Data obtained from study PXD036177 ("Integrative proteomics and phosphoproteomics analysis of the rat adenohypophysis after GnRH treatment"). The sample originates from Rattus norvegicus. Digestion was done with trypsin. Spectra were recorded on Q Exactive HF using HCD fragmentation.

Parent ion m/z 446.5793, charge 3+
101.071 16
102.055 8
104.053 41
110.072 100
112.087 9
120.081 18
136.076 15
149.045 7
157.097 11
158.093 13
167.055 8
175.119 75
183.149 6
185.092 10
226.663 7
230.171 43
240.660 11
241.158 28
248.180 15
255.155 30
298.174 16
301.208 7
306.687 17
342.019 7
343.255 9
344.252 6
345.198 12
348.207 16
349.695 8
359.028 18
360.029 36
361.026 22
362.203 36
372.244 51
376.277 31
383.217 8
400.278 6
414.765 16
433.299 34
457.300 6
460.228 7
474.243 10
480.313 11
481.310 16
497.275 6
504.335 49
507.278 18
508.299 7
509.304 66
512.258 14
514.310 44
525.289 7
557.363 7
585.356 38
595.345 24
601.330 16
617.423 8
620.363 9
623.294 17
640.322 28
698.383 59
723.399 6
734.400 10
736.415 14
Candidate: [TMT6plex]-AAHMPSPLER
Reliability: secure
Modified residues: a TMT 6/10/11-plex tag on the N-terminus
Formula: C55[13C]4H97N16[15N]O16S
Mass error: +2.7 ppm
Bonds covered: 6 of 9
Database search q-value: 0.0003
From protein: Oxysterol-binding protein (Osbpl3, D3ZHZ3)
Precursor neutral mass: 1336.716 Da
Residues the ladder does not order: S6-E9
Ions assigned: 102.055 (Imm-E) | 104.053 (Imm-M) | 110.072 (Imm-H) | 112.087 (Imm-R-17) | 158.093 (y1-17) | 175.119 (y1) | 230.171 (cleaved tag) | 255.155 (b3^2) | 298.174 (SPL internal) | 301.208 (b1) | 344.252 (a2) | 349.695 (y6^2) | 372.244 (b2) | 481.310 (a3) | 497.275 (y4-17) | 509.304 (b3) | 601.330 (y5) | 698.383 (y6)